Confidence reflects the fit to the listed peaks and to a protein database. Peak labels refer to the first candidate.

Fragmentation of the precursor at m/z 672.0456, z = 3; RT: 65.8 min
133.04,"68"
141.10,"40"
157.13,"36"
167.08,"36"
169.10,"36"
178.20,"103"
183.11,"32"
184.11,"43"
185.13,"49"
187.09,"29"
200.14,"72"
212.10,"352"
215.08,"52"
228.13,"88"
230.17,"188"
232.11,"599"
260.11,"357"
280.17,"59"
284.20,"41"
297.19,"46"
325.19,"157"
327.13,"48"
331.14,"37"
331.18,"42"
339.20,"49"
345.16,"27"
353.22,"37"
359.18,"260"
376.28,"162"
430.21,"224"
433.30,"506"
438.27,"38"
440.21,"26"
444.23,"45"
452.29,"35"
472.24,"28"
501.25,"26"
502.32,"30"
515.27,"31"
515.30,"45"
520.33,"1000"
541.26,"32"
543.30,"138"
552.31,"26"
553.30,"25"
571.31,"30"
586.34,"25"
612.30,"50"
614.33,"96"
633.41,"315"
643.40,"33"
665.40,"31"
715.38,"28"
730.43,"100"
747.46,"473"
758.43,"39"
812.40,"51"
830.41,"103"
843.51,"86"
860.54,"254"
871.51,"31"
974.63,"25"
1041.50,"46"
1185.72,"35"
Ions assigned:
376.28 y1
433.30 y2
520.33 y3
633.41 y4
747.46 y5
860.54 y6
260.11 b2
359.18 b3
430.21 b4
543.30 b5
614.33 b6
715.38 b7
830.41 b8
1041.50 b10
502.32 y3-H2O
730.43 y5-NH3
843.51 y6-NH3
812.40 b8-H2O
133.04 a1
232.11 a2
331.18 a3
515.30 a5
586.34 a6
157.13 int AL-CO
184.11 int PN-CO
185.13 int AL
200.14 int NI-CO
212.10 int PN
228.13 int NI
284.20 int VAL
325.19 int PNI
327.13 int DPN
438.27 int PNIL
440.21 int DPNI
552.31 int PNILN
665.40 int PNILNL
230.17 whole tag
Best candidate: C(+57.02)VVALATDPNILNLSGK(+229.16) 99%
Mods: carbamidomethylation on C1 and a TMT 6/10/11-plex tag on K17
Theoretical neutral mass: 2013.1132 Da
Precursor error: +0.9 ppm

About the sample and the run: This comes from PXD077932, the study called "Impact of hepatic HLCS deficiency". Derived from Mus musculus. Conditions of this sample: run type: fraction series; material: liver; genotype: Hlcs floxed; time: 24 h fasted; tmt mix: eGFP-injected control and iCre-injected Hlcs liver knockout; fraction: 6. Proteins were subjected to digestion with trypsin. Acquisition details: instrument Orbitrap Fusion Lumos, fragmentation HCD.